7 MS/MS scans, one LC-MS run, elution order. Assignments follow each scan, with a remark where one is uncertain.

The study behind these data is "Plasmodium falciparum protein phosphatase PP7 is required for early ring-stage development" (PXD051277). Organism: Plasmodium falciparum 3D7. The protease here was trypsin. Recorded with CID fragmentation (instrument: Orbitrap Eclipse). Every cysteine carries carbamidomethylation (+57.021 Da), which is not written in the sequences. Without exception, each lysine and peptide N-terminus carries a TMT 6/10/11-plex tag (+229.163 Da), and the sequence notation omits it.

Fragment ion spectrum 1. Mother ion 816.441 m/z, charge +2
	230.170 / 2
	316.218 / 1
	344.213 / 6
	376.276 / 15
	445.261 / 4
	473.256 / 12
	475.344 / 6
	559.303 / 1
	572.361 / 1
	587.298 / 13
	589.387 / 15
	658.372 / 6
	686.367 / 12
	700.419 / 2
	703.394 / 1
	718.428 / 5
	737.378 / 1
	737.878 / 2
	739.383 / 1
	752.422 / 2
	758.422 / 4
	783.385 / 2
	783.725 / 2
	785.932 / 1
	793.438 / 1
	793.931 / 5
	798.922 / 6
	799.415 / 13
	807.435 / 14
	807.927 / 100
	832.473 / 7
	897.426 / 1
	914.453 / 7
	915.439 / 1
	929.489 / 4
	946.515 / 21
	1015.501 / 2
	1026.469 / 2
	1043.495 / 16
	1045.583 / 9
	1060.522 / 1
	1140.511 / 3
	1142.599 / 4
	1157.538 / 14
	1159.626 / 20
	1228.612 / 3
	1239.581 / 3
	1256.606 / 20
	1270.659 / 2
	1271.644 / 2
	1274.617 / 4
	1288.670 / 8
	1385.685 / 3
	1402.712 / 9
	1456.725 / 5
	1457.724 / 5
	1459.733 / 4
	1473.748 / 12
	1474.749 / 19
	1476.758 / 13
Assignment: NENVNNENVK
Estimated confidence: 0.99
Elemental formula: C62[13C]8H116N18[15N]2O24; Calculated mass: 1630.8680 Da; Share of listed intensity explained: 76%; Source protein: Ubiquitin-like domain-containing protein (PF3D7_0819600, Q8IB31); Protein's organism: Plasmodium falciparum
Fragment matches:
	230.170 / 2 = tag ion
	316.218 / 1 = a1
	344.213 / 6 = b1
	376.276 / 15 = y1
	445.261 / 4 = a2
	473.256 / 12 = b2
	475.344 / 6 = y2
	559.303 / 1 = a3
	572.361 / 1 = y3-NH3
	587.298 / 13 = b3
	589.387 / 15 = y3
	658.372 / 6 = a4
	686.367 / 12 = b4
	700.419 / 2 = y4-H2O
	703.394 / 1 = ?
	718.428 / 5 = y4
	737.378 / 1 = ?
	737.878 / 2 = ?
	739.383 / 1 = ?
	752.422 / 2 = ?
	758.422 / 4 = ?
	783.385 / 2 = b5-NH3
	783.725 / 2 = ?
	785.932 / 1 = ?
	793.438 / 1 = ?
	793.931 / 5 = ?
	798.922 / 6 = ?
	799.415 / 13 = ?
	807.435 / 14 = parent-H2O 2+
	807.927 / 100 = parent-NH3 2+
	832.473 / 7 = y5
	897.426 / 1 = b6-NH3
	914.453 / 7 = b6
	915.439 / 1 = ?
	929.489 / 4 = y6-NH3
	946.515 / 21 = y6
	1015.501 / 2 = a7
	1026.469 / 2 = b7-NH3
	1043.495 / 16 = b7
	1045.583 / 9 = y7
	1060.522 / 1 = ?
	1140.511 / 3 = b8-NH3
	1142.599 / 4 = y8-NH3
	1157.538 / 14 = b8
	1159.626 / 20 = y8
	1228.612 / 3 = a9
	1239.581 / 3 = b9-NH3
	1256.606 / 20 = b9
	1270.659 / 2 = y9-H2O
	1271.644 / 2 = y9-NH3
	1274.617 / 4 = ?
	1288.670 / 8 = y9
	1385.685 / 3 = ?
	1402.712 / 9 = ?
	1456.725 / 5 = ?
	1457.724 / 5 = ?
	1459.733 / 4 = ?
	1473.748 / 12 = ?
	1474.749 / 19 = ?
	1476.758 / 13 = ?

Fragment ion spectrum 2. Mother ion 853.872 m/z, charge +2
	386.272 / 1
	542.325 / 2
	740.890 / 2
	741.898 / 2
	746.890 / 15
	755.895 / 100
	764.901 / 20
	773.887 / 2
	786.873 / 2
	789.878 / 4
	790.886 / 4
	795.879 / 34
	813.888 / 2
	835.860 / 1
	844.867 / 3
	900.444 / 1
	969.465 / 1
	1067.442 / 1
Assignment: RSS[Phospho]S[Phospho]NCYSK
Estimated confidence: 0.45
Lower-ranked matches: RS[Phospho]SS[Phospho]NCYSK, 0.35; RSS[Phospho]SNCYS[Phospho]K, 0.05; something else, 0.15
Source protein: RNA-binding protein, putative (PF3D7_1326300, A0A5K1K940); Protein's organism: Plasmodium falciparum
Fragment matches for the first candidate:
	386.272 / 1 = b1
	542.325 / 2 = b3-H3PO4
	740.890 / 2 = ?
	741.898 / 2 = ?
	746.890 / 15 = ?
	755.895 / 100 = ?
	764.901 / 20 = ?
	773.887 / 2 = ?
	786.873 / 2 = ?
	789.878 / 4 = ?
	790.886 / 4 = ?
	795.879 / 34 = ?
	813.888 / 2 = ?
	835.860 / 1 = ?
	844.867 / 3 = parent-H2O 2+
	900.444 / 1 = y5
	969.465 / 1 = y6-H3PO4
	1067.442 / 1 = y6

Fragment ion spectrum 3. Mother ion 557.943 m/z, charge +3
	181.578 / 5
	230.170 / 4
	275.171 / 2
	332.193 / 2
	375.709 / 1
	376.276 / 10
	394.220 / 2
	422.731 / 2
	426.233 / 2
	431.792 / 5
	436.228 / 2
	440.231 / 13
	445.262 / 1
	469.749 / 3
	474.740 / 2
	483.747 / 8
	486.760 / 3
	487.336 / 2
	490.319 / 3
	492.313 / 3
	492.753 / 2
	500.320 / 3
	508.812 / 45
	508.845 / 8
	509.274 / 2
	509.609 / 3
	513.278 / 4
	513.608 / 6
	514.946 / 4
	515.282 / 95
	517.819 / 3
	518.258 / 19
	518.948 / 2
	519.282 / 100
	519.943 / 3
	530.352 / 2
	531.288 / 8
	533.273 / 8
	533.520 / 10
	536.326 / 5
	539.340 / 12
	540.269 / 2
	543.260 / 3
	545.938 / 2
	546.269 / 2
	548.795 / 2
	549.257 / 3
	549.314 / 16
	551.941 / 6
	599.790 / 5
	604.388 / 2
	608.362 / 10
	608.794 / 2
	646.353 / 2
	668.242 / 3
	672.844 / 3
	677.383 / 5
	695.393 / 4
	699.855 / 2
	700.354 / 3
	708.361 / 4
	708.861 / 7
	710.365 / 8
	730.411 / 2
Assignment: YRNSESS[Phospho]YK
Estimated confidence: 0.85
Lower-ranked matches: YRNSES[Phospho]SYK, 0.15
Elemental formula: C64[13C]8H113N16[15N]2O25P; Calculated mass: 1670.8071 Da; Share of listed intensity explained: 19%; Source protein: Uncharacterized protein (PF3D7_1336200, Q8IDW9); Protein's organism: Plasmodium falciparum
Fragment matches for the first candidate:
	181.578 / 5 = ?
	230.170 / 4 = tag ion
	275.171 / 2 = b2 2+
	332.193 / 2 = b3 2+
	375.709 / 1 = b4 2+
	376.276 / 10 = y1
	394.220 / 2 = ?
	422.731 / 2 = ?
	426.233 / 2 = ?
	431.792 / 5 = ?
	436.228 / 2 = ?
	440.231 / 13 = b5 2+
	445.262 / 1 = ?
	469.749 / 3 = ?
	474.740 / 2 = b6-H2O 2+
	483.747 / 8 = b6 2+
	486.760 / 3 = ?
	487.336 / 2 = ?
	490.319 / 3 = ?
	492.313 / 3 = ?
	492.753 / 2 = ?
	500.320 / 3 = ?
	508.812 / 45 = ?
	508.845 / 8 = ?
	509.274 / 2 = ?
	509.609 / 3 = ?
	513.278 / 4 = ?
	513.608 / 6 = ?
	514.946 / 4 = ?
	515.282 / 95 = ?
	517.819 / 3 = ?
	518.258 / 19 = b7-H3PO4 2+
	518.948 / 2 = ?
	519.282 / 100 = ?
	519.943 / 3 = ?
	530.352 / 2 = ?
	531.288 / 8 = ?
	533.273 / 8 = ?
	533.520 / 10 = ?
	536.326 / 5 = ?
	539.340 / 12 = y2
	540.269 / 2 = ?
	543.260 / 3 = ?
	545.938 / 2 = ?
	546.269 / 2 = ?
	548.795 / 2 = ?
	549.257 / 3 = ?
	549.314 / 16 = ?
	551.941 / 6 = parent-H2O 3+
	599.790 / 5 = b8-H3PO4 2+
	604.388 / 2 = ?
	608.362 / 10 = y3-H3PO4
	608.794 / 2 = ?
	646.353 / 2 = b3-NH3
	668.242 / 3 = ?
	672.844 / 3 = ?
	677.383 / 5 = ?
	695.393 / 4 = y4-H3PO4
	699.855 / 2 = ?
	700.354 / 3 = ?
	708.361 / 4 = ?
	708.861 / 7 = ?
	710.365 / 8 = ?
	730.411 / 2 = ?

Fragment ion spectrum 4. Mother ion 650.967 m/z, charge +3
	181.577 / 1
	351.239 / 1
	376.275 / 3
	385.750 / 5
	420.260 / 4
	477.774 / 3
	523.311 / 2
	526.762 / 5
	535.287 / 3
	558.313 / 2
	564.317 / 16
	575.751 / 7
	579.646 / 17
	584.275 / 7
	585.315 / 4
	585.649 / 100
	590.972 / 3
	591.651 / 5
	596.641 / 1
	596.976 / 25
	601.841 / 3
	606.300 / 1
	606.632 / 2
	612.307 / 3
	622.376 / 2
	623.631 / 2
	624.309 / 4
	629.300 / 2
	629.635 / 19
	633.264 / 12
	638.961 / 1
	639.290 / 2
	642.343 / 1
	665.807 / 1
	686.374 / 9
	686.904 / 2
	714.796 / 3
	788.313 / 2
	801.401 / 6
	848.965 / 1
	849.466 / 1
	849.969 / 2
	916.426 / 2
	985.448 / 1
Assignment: KNS[Phospho]S[Phospho]DDYM[Oxidation]K
Estimated confidence: 0.99
Elemental formula: C68[13C]12H132N15[15N]3O31P2S; Calculated mass: 1949.8815 Da; Share of listed intensity explained: 29%; Source protein: Major facilitator superfamily domain-containing protein, putative (PF3D7_1203400, Q8I611); Protein's organism: Plasmodium falciparum
Fragment matches:
	181.577 / 1 = ?
	351.239 / 1 = b2 2+
	376.275 / 3 = y1
	385.750 / 5 = b3-H3PO4 2+
	420.260 / 4 = ?
	477.774 / 3 = ?
	523.311 / 2 = y2
	526.762 / 5 = b5-H3PO4 2+
	535.287 / 3 = ?
	558.313 / 2 = ?
	564.317 / 16 = ?
	575.751 / 7 = b5 2+
	579.646 / 17 = ?
	584.275 / 7 = b6-H3PO4 2+
	585.315 / 4 = ?
	585.649 / 100 = ?
	590.972 / 3 = ?
	591.651 / 5 = ?
	596.641 / 1 = ?
	596.976 / 25 = ?
	601.841 / 3 = ?
	606.300 / 1 = ?
	606.632 / 2 = ?
	612.307 / 3 = ?
	622.376 / 2 = y3-CH4SO
	623.631 / 2 = ?
	624.309 / 4 = ?
	629.300 / 2 = ?
	629.635 / 19 = parent-CH4SO 3+
	633.264 / 12 = b6 2+
	638.961 / 1 = ?
	639.290 / 2 = ?
	642.343 / 1 = ?
	665.807 / 1 = b7-H3PO4 2+
	686.374 / 9 = y3
	686.904 / 2 = ?
	714.796 / 3 = b7 2+
	788.313 / 2 = b8 2+
	801.401 / 6 = y4
	848.965 / 1 = ?
	849.466 / 1 = ?
	849.969 / 2 = ?
	916.426 / 2 = y5
	985.448 / 1 = y6-H3PO4

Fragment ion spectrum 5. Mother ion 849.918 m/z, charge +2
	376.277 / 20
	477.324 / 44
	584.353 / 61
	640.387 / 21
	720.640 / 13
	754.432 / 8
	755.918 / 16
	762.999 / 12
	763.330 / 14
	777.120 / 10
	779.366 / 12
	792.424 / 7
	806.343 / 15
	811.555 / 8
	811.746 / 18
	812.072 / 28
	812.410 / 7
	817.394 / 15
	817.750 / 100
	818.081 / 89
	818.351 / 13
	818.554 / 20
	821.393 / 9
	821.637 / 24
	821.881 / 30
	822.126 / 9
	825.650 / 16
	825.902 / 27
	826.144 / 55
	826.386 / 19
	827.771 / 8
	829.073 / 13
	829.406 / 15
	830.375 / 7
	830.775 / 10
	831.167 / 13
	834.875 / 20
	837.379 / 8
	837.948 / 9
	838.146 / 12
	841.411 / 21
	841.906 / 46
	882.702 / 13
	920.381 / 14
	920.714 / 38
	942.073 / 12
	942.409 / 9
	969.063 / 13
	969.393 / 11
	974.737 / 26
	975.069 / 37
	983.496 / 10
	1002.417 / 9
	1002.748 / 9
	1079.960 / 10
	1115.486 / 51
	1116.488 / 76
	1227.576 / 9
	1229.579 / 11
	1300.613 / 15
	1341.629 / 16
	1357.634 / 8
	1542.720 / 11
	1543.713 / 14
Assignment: ENYYNSDIAGPAR
Estimated confidence: 0.60
Lower-ranked matches: something else, 0.40
Fragment matches:
	376.277 / 20 = ?
	477.324 / 44 = ?
	584.353 / 61 = y6
	640.387 / 21 = ?
	720.640 / 13 = ?
	754.432 / 8 = ?
	755.918 / 16 = ?
	762.999 / 12 = ?
	763.330 / 14 = ?
	777.120 / 10 = ?
	779.366 / 12 = ?
	792.424 / 7 = ?
	806.343 / 15 = ?
	811.555 / 8 = ?
	811.746 / 18 = ?
	812.072 / 28 = ?
	812.410 / 7 = ?
	817.394 / 15 = ?
	817.750 / 100 = ?
	818.081 / 89 = ?
	818.351 / 13 = ?
	818.554 / 20 = ?
	821.393 / 9 = ?
	821.637 / 24 = ?
	821.881 / 30 = ?
	822.126 / 9 = ?
	825.650 / 16 = ?
	825.902 / 27 = ?
	826.144 / 55 = ?
	826.386 / 19 = ?
	827.771 / 8 = ?
	829.073 / 13 = ?
	829.406 / 15 = ?
	830.375 / 7 = ?
	830.775 / 10 = ?
	831.167 / 13 = ?
	834.875 / 20 = ?
	837.379 / 8 = ?
	837.948 / 9 = ?
	838.146 / 12 = ?
	841.411 / 21 = parent-NH3 2+
	841.906 / 46 = ?
	882.702 / 13 = ?
	920.381 / 14 = ?
	920.714 / 38 = ?
	942.073 / 12 = ?
	942.409 / 9 = ?
	969.063 / 13 = ?
	969.393 / 11 = ?
	974.737 / 26 = ?
	975.069 / 37 = ?
	983.496 / 10 = ?
	1002.417 / 9 = ?
	1002.748 / 9 = ?
	1079.960 / 10 = ?
	1115.486 / 51 = b7
	1116.488 / 76 = ?
	1227.576 / 9 = ?
	1229.579 / 11 = ?
	1300.613 / 15 = ?
	1341.629 / 16 = ?
	1357.634 / 8 = ?
	1542.720 / 11 = ?
	1543.713 / 14 = ?

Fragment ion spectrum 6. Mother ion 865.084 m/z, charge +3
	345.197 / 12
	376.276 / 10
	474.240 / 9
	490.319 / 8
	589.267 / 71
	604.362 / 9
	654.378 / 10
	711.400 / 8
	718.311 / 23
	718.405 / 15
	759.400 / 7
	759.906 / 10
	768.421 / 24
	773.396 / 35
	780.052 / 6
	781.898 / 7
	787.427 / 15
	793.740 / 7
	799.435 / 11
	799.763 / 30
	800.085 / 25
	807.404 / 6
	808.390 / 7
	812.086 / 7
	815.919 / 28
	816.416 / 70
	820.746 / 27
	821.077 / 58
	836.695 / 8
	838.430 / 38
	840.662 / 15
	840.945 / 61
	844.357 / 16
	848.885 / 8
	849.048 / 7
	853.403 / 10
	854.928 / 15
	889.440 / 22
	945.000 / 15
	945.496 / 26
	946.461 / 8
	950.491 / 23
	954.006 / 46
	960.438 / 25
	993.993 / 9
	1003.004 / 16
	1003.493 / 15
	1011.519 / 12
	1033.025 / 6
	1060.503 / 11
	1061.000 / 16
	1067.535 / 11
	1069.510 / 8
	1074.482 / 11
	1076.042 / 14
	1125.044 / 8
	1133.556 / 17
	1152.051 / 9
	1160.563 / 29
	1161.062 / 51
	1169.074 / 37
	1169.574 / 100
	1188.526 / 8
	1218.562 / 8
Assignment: DEDELENNKYS[Phospho]NNNK
Estimated confidence: 0.99
Elemental formula: C97[13C]12H173N25[15N]3O42P; Calculated mass: 2592.2313 Da; Share of listed intensity explained: 36%; Source protein: Guanylate cyclase alpha (GCalpha, Q8IHY1); Protein's organism: Plasmodium falciparum
Fragment matches:
	345.197 / 12 = b1
	376.276 / 10 = y1
	474.240 / 9 = b2
	490.319 / 8 = y2
	589.267 / 71 = b3
	604.362 / 9 = y3
	654.378 / 10 = y7-H3PO4 2+
	711.400 / 8 = y8-H3PO4 2+
	718.311 / 23 = b4
	718.405 / 15 = y4
	759.400 / 7 = ?
	759.906 / 10 = ?
	768.421 / 24 = y9-H3PO4 2+
	773.396 / 35 = b9 2+
	780.052 / 6 = ?
	781.898 / 7 = ?
	787.427 / 15 = y5-H3PO4
	793.740 / 7 = ?
	799.435 / 11 = ?
	799.763 / 30 = ?
	800.085 / 25 = ?
	807.404 / 6 = ?
	808.390 / 7 = ?
	812.086 / 7 = ?
	815.919 / 28 = ?
	816.416 / 70 = ?
	820.746 / 27 = ?
	821.077 / 58 = ?
	836.695 / 8 = ?
	838.430 / 38 = ?
	840.662 / 15 = ?
	840.945 / 61 = ?
	844.357 / 16 = ?
	848.885 / 8 = ?
	849.048 / 7 = ?
	853.403 / 10 = ?
	854.928 / 15 = b10 2+
	889.440 / 22 = b11-H3PO4 2+
	945.000 / 15 = ?
	945.496 / 26 = ?
	946.461 / 8 = b12-H3PO4 2+
	950.491 / 23 = y6-H3PO4
	954.006 / 46 = y12-H3PO4 2+
	960.438 / 25 = b6
	993.993 / 9 = y12-H2O 2+
	1003.004 / 16 = ?
	1003.493 / 15 = ?
	1011.519 / 12 = y13-H3PO4 2+
	1033.025 / 6 = ?
	1060.503 / 11 = y13 2+
	1061.000 / 16 = y13 2+ isotope
	1067.535 / 11 = ?
	1069.510 / 8 = ?
	1074.482 / 11 = b7
	1076.042 / 14 = y14-H3PO4 2+
	1125.044 / 8 = ?
	1133.556 / 17 = ?
	1152.051 / 9 = ?
	1160.563 / 29 = ?
	1161.062 / 51 = ?
	1169.074 / 37 = ?
	1169.574 / 100 = ?
	1188.526 / 8 = b8
	1218.562 / 8 = ?

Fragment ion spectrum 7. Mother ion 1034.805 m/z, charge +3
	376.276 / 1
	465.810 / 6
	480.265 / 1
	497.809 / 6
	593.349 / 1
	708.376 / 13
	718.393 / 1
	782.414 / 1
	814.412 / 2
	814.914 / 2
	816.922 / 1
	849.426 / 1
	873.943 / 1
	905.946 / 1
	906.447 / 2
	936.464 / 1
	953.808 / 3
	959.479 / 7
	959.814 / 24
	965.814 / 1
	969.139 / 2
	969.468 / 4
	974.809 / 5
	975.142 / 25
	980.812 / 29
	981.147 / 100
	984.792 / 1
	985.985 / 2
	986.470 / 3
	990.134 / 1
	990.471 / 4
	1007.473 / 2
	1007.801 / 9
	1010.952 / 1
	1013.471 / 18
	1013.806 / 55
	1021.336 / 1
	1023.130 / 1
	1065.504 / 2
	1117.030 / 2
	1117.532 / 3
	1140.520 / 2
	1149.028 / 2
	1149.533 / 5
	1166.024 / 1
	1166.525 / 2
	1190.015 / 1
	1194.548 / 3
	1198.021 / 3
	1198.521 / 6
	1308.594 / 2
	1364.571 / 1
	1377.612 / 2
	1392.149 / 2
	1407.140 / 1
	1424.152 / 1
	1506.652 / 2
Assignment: SYLDNNEENS[Phospho]EQM[Oxidation]NDNM[Oxidation]KK
Estimated confidence: 0.90
Elemental formula: C115[13C]12H204N30[15N]3O50PS2; Calculated mass: 3101.3927 Da; Share of listed intensity explained: 37%; Source protein: Chromatin remodeling protein (PF3D7_1104200, Q8IIW0); Protein's organism: Plasmodium falciparum
Fragment matches:
	376.276 / 1 = y1
	465.810 / 6 = y4-CH4SO 2+
	480.265 / 1 = b2
	497.809 / 6 = y4 2+
	593.349 / 1 = b3
	708.376 / 13 = b4
	718.393 / 1 = ?
	782.414 / 1 = y9-CH4SO 2+
	814.412 / 2 = y9 2+
	814.914 / 2 = y9 2+ isotope
	816.922 / 1 = ?
	849.426 / 1 = ?
	873.943 / 1 = ?
	905.946 / 1 = y11-H3PO4 2+
	906.447 / 2 = y11-H3PO4 2+ isotope
	936.464 / 1 = b6
	953.808 / 3 = ?
	959.479 / 7 = ?
	959.814 / 24 = ?
	965.814 / 1 = ?
	969.139 / 2 = ?
	969.468 / 4 = ?
	974.809 / 5 = ?
	975.142 / 25 = ?
	980.812 / 29 = ?
	981.147 / 100 = ?
	984.792 / 1 = ?
	985.985 / 2 = ?
	986.470 / 3 = ?
	990.134 / 1 = ?
	990.471 / 4 = ?
	1007.473 / 2 = ?
	1007.801 / 9 = ?
	1010.952 / 1 = ?
	1013.471 / 18 = parent-CH4SO 3+
	1013.806 / 55 = parent-CH4SO 3+ isotope
	1021.336 / 1 = ?
	1023.130 / 1 = ?
	1065.504 / 2 = b7
	1117.030 / 2 = ?
	1117.532 / 3 = ?
	1140.520 / 2 = ?
	1149.028 / 2 = y15-H3PO4 2+
	1149.533 / 5 = y15-H3PO4 2+ isotope
	1166.024 / 1 = y15-CH4SO 2+
	1166.525 / 2 = y15-CH4SO 2+ isotope
	1190.015 / 1 = ?
	1194.548 / 3 = b8
	1198.021 / 3 = y15 2+
	1198.521 / 6 = y15 2+ isotope
	1308.594 / 2 = b9
	1364.571 / 1 = ?
	1377.612 / 2 = b10-H3PO4
	1392.149 / 2 = ?
	1407.140 / 1 = ?
	1424.152 / 1 = ?
	1506.652 / 2 = b11-H3PO4